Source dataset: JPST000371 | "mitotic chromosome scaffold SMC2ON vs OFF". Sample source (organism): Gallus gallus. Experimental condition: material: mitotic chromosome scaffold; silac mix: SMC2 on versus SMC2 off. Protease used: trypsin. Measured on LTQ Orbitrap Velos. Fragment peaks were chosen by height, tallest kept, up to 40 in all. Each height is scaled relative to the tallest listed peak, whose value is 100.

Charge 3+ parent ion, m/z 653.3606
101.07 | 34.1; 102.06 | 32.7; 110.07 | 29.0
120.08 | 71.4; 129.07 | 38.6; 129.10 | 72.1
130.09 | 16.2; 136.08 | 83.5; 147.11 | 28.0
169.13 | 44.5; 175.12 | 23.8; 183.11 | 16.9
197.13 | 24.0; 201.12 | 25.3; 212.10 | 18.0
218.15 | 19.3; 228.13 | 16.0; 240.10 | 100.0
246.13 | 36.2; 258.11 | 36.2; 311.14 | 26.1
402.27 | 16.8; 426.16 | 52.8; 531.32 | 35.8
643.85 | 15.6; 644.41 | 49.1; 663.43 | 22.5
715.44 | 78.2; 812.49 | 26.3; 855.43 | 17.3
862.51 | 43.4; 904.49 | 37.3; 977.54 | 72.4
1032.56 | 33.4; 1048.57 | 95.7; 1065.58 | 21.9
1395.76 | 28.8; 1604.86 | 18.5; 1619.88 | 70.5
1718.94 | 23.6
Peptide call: AAPVNSADIDELVLQTR(+10)K(+8) - tentative, 40%; alternatively EQIFPTQNGKVAIVTGGAK - doubtful, 20%
Ion assignments, assuming the first:
1619.88,y14
101.07,Imm-Q
102.06,Imm-E
1718.94,y15
663.43,y5